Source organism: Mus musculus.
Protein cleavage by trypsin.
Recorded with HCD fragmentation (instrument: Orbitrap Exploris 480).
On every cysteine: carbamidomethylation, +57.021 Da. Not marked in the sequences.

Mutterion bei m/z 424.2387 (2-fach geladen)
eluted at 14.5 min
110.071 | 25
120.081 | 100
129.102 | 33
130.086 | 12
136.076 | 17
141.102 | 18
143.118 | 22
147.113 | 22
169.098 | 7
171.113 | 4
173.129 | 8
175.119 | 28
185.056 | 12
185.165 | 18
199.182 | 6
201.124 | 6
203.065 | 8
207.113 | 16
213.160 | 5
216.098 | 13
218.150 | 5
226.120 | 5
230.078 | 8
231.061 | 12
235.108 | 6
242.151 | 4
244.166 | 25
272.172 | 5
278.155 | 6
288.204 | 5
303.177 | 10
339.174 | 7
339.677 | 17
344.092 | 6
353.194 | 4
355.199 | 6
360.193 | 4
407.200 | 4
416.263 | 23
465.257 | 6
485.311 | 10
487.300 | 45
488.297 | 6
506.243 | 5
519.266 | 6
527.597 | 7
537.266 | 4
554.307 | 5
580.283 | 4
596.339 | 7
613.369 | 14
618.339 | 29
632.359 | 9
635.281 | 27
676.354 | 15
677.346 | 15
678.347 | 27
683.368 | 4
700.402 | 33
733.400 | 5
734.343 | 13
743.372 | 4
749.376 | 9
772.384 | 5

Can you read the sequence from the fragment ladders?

For precursor m/z 424.2387 and charge 2+: neutral mass 846.463 Da.

From the C-terminus, the y series, with water plus one proton (19.018) as its origin:
y1 147.113: +128.095 = K
y2 244.166: +97.053 = P
y4 485.311: +241.145 = possibly L/I + Q (order not shown)
y5 613.369: +128.058 = Q
y6 700.402: +87.033 = S
Last y ion to whole peptide (MH+): 147.07 = F

What the steps support is FSQ{241.145}PK; they leave the rest open.

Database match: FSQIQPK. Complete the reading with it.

241.145 = IQ (calculated 241.143)
Peptide mass: 846.460 Da (calculated).

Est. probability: 99%
Fragment assignments:
120.08 immonium F
129.10 y(1)-H2O
130.09 y(1)-NH3
147.11 y(1)
207.11 a(2)
235.11 b(2)
244.17 y(2)
355.20 y(3)-NH3
485.31 y(4)
596.34 y(5)-NH3
613.37 y(5)
683.37 y(6)-NH3
700.40 y(6)